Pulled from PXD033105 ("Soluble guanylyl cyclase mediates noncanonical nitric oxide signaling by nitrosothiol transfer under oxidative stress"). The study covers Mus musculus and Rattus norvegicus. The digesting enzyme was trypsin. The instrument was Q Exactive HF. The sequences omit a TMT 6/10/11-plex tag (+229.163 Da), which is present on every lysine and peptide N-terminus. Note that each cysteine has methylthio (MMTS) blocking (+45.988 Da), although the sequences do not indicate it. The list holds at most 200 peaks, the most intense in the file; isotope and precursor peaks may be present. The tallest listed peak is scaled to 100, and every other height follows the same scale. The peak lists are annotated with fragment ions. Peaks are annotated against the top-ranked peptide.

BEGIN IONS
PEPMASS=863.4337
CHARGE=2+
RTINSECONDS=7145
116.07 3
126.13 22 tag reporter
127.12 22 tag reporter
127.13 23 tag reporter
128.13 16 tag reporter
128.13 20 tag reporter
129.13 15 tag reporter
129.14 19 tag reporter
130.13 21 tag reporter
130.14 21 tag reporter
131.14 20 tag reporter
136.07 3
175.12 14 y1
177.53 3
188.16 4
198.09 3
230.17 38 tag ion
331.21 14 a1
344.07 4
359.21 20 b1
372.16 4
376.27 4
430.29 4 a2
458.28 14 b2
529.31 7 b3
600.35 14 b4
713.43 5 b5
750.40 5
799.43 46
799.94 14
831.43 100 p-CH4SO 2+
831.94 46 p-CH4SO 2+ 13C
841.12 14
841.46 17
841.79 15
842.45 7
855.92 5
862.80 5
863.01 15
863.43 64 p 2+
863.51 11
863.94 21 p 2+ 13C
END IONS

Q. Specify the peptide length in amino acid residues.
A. The peptide has 13 residues.

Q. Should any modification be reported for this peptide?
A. Yes, list oxidation on M9 and oxidation on M11.

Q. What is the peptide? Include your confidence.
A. EVAALTSQM(+15.99)DM(+15.99)LR [99%]

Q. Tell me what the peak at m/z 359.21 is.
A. The peak at m/z 359.21 is assigned to b1, which represents the first residue (E), charge 1+.

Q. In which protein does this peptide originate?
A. CAP-Gly domain-containing linker protein 2 (Clip2, O55156, Rattus norvegicus), residues 838 to 850.